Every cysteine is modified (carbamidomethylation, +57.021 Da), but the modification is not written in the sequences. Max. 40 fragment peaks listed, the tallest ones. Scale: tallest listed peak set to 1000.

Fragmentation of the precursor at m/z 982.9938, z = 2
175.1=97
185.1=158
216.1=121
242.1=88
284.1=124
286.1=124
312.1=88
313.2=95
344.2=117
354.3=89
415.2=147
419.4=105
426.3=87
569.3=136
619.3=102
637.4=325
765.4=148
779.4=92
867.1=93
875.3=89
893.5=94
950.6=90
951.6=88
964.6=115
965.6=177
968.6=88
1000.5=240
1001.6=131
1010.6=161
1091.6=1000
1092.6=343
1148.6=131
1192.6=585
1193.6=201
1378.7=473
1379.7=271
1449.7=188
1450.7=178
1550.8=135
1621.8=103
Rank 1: SQQATAWTPTQQPGGQLR[+10.0083] 0.99
Molecular formula: C77[13C]6H131N23[15N]4O28
Calculated mass: 1963.9740 Da
Matched intensity: 68%
Cleavages seen: 12 of 17
Species: Homo sapiens
Measured neutral mass: 1963.973 Da
Order taken from the database: S1-Q2, P9-T10, P13-G15, Q16-L17
Fragment matches:
y1	185.1
b2	216.1
b3	344.2
b4	415.2
y3	426.3
b6-H2O	569.3
y6-H2O	619.3
y6	637.4
y7	765.4
y8	893.5
y10	1091.6
y10 iso1	1092.6
y11	1192.6
y11 iso1	1193.6
y12	1378.7
y12 iso1	1379.7
y13	1449.7
y13 iso1	1450.7
y14	1550.8
y15	1621.8

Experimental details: Taxon: Homo sapiens. Data acquired on Orbitrap Fusion. Fragment m/z values are accurate only to about 0.5.